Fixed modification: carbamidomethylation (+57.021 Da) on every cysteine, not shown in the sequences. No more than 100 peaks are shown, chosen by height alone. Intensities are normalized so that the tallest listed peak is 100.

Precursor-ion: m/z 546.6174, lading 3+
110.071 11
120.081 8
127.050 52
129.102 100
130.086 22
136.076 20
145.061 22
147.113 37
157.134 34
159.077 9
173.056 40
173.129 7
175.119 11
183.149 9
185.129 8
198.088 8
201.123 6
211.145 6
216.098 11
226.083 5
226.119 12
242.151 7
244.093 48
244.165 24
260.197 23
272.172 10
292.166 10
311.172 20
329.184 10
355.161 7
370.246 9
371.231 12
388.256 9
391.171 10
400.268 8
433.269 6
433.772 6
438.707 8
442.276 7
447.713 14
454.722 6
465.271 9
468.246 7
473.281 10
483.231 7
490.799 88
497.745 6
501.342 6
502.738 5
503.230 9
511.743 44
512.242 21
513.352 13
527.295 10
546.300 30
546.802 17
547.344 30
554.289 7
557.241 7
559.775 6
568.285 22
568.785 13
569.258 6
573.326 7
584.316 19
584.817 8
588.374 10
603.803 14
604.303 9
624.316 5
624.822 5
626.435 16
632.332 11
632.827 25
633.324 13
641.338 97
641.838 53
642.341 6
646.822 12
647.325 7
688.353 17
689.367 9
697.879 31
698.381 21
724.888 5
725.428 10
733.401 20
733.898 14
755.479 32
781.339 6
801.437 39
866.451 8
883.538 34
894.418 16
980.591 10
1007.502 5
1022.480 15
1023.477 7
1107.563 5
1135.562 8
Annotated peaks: 110.071 is imm H | 129.102 is y1-H2O | 130.086 is y1-NH3 | 145.061 is a2 | 147.113 is y1 | 173.056 is b2 | 216.098 is a3 | 226.083 is b3-H2O | 244.093 is b3 | 260.197 is y2 | 311.172 is int. SIQ-H2O | 329.184 is int. SIQ | 370.246 is y3-H2O | 371.231 is y3-NH3 | 388.256 is y3 | 501.342 is y4 | 527.295 is y9++ | 569.258 is b11++ | 584.316 is y10++ | 584.817 is y10++ isotope | 588.374 is y5 | 632.332 is y11-H2O++ | 632.827 is y11-NH3++ | 633.324 is y11-NH3++ isotope | 641.338 is y11++ | 641.838 is y11++ isotope | 642.341 is y11++ 2nd isotope | 689.367 is y12-NH3++ | 697.879 is y12++ | 698.381 is y12++ isotope | 724.888 is y13-NH3++ | 725.428 is y6 | 733.401 is y13++ | 733.898 is y13++ isotope
Putative peptide: GDAINNGRDHSIQIK (near certain)
Modifications: none | Calculated monoisotopic mass: 1636.8281 Da | Share of listed intensity explained: 44% | From protein: Laminin subunit alpha-3 (LAMA3, Q16787) | Protein positions: 2671-2685 | Species: Homo sapiens

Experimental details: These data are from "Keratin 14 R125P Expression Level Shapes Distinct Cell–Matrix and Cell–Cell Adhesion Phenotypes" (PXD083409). Sample origin: Homo sapiens. Conditions of this sample: material: integrin adhesion complexes from keratinocytes; time: 72 h culture; extract: DTBP-crosslinked integrin adhesion complex isolation, in-gel trypsin digestion. Digestion: trypsin. Spectrometer: Q Exactive HF.